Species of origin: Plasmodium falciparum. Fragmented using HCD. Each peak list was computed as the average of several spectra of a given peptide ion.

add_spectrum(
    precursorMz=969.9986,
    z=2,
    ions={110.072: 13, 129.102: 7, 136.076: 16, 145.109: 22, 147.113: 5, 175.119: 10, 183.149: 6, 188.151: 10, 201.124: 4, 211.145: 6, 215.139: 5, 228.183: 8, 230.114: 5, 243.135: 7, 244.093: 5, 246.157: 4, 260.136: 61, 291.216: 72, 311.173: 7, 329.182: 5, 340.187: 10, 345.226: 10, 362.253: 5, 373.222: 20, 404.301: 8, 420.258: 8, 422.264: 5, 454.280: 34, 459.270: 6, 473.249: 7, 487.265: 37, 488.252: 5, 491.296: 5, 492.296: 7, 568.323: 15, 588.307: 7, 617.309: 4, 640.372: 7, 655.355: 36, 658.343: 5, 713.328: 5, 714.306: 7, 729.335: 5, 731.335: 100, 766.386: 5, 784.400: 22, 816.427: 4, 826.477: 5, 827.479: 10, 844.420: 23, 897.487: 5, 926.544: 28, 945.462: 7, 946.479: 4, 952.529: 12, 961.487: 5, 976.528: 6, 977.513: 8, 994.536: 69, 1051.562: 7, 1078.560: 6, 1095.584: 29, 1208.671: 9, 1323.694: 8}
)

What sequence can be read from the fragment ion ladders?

Precursor m/z = 969.9986, charge = 2+, neutral mass = 1937.983 Da.

y series (read from the C-terminus; start 19.018, water plus a proton):
y1 291.216: +272.198 = K(+144.10)
y2 454.280: +163.064 = Y
y3 568.323: +114.043 = N
y4 655.355: +87.032 = S
y5 784.400: +129.045 = E
y6 897.487: +113.087 = L/I
y7 994.536: +97.049 = P
y8 1095.584: +101.048 = T
y9 1208.671: +113.087 = L/I
y10 1323.694: +115.023 = D
Step from the final y ion to the whole peptide (MH+): 615.30 = an unassigned stretch

b-ion ladder, read starting at the N-terminus, from a single proton (1.007):
b1 260.136: +259.129 = D with the terminal +144.10
b2 373.222: +113.086 = L/I
b3 487.265: +114.043 = N
b5 731.335: +244.070 = perhaps D + E, or M(+15.99) + P (order unknown)
b6 844.420: +113.085 = L/I
b7 945.462: +101.042 = T

Across the two ladders, b 487.265 to the complement of y 1323.694: 129.04 = E

Sequence matched: [+144.1021]-DINEDITPIESNYK[+144.1021] (theoretical mass 1937.983 Da). These steps cannot tell L from I.

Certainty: firm
Identified fragments:
731.335 → b5
291.216 → y1
994.536 → y7
260.136 → b1
487.265 → b3
655.355 → y4
454.280 → y2
1095.584 → y8
844.420 → b6
784.400 → y5
145.109 → tag ion
373.222 → b2
136.076 → immonium Y
568.323 → y3
345.226 → a2
340.187 → internal-PIE
1208.671 → y9
977.513 → y7-NH3
1323.694 → y10
714.306 → b5-NH3
945.462 → b7
243.135 → internal-IE
183.149 → internal-PI-CO
459.270 → a3
211.145 → internal-PI
976.528 → y7-H2O
1078.560 → y8-NH3
244.093 → internal-NE
215.139 → internal-IT
713.328 → b5-H2O
766.386 → y5-H2O
961.487 → parent-NH3(2+)
897.487 → y6
816.427 → a6
946.479 → b7 M+1